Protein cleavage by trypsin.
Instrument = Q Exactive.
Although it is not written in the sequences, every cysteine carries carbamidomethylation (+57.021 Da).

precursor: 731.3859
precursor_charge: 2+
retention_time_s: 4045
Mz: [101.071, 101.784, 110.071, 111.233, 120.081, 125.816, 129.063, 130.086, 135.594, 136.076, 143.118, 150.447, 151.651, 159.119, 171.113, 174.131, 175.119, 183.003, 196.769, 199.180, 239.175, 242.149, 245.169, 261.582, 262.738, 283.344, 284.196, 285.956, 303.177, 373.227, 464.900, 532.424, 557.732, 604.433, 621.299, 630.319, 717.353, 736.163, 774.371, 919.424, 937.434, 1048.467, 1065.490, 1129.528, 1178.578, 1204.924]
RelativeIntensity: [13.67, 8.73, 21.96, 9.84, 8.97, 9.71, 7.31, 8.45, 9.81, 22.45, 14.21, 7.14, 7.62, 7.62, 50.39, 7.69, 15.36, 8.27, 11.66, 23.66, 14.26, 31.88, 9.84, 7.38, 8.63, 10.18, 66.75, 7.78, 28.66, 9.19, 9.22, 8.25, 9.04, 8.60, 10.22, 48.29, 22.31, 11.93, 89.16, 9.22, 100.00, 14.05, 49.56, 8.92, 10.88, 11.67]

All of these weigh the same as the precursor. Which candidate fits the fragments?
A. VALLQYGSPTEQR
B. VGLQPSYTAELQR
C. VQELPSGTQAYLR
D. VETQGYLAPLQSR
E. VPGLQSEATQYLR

A.

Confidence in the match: 0.99
Fragment annotation:
175.119 → y1
303.177 → y2
630.319 → y5
717.353 → y6
774.371 → y7
937.434 → y8
1065.490 → y9
1178.578 → y10
171.113 → b2
284.196 → b3
919.424 → y8-H2O
1048.467 → y9-NH3
143.118 → a2
242.149 → internal LQ
101.071 → Q immonium
136.076 → Y immonium